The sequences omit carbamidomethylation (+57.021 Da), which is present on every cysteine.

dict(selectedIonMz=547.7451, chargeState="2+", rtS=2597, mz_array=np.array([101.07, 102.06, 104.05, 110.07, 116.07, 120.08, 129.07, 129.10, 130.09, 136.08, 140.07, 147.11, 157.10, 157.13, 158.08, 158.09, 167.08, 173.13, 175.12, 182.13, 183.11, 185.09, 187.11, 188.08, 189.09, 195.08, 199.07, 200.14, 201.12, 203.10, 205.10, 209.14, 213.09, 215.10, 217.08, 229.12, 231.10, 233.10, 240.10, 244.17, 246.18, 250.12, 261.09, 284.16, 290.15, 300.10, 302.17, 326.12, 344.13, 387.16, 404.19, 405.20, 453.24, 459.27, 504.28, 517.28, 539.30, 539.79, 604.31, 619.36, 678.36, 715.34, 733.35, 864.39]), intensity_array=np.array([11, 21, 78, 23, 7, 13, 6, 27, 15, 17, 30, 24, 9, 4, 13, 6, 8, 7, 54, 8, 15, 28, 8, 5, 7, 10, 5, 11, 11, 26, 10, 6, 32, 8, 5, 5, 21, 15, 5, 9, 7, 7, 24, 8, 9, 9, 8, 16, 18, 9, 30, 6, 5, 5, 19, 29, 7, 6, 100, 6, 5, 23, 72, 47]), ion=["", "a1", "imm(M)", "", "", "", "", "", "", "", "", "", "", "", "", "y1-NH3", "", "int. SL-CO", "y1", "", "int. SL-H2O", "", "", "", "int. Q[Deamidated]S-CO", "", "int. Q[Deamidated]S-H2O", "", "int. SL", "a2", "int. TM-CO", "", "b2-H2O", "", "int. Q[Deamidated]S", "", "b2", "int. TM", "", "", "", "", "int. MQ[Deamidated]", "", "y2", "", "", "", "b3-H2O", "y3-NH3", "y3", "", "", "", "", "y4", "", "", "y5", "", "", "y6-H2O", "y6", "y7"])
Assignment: ETMQ[Deamidated]SLNDR
Reliability: firm, 99%
Bonds covered: 7 of 8

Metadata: The sample material stems from Homo sapiens. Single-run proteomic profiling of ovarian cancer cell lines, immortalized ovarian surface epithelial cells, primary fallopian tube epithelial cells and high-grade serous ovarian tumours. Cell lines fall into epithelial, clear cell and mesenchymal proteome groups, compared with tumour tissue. The sample: material: cell line; strain: IOSE397. Digested with trypsin. Fragmented using HCD.